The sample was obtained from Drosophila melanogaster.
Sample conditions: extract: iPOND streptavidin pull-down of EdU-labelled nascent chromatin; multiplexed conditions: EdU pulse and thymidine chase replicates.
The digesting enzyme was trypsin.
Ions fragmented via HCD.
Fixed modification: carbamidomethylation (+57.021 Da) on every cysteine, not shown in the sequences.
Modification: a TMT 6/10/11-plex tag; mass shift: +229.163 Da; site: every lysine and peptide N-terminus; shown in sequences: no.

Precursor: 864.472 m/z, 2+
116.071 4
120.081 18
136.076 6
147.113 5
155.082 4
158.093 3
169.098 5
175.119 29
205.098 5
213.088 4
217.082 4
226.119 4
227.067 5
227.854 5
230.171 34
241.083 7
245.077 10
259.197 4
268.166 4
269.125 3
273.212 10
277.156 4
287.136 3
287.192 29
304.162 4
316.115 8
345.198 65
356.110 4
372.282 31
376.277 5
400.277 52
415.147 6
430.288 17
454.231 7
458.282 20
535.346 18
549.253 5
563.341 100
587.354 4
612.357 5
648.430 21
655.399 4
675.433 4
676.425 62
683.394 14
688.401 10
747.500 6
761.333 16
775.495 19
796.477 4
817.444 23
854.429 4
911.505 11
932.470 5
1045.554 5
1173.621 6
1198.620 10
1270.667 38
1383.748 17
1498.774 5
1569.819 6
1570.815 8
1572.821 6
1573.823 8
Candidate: DLPGALDETGLIER, probability 99%
Modifications: only the fixed ones
Formula: C72[13C]4H127N18[15N]O26
Calculated monoisotopic mass: 1726.9304 Da
Matched intensity: 40%
Bonds covered: 12 of 13
Protein's organism: Drosophila melanogaster
Precursor neutral mass: 1726.929 Da
Residues the ladder does not order: none
Annotated peaks: y(1)-NH3 158.093, y(1) 175.119, internal PGA 226.119, tag ion 230.171, internal LPG 268.166, y(2)-NH3 287.136, y(2) 304.162, b(1) 345.198, a(2) 430.288, internal PGALD 454.231, b(2) 458.282, y(5) 587.354, b(4) 612.357, a(5) 655.399, b(5) 683.394, y(6) 688.401, b(6) 796.477, y(7) 817.444, b(7) 911.505, y(8) 932.470, y(9) 1045.554, y(11) 1173.621, b(10) 1198.620, y(12) 1270.667, y(13) 1383.748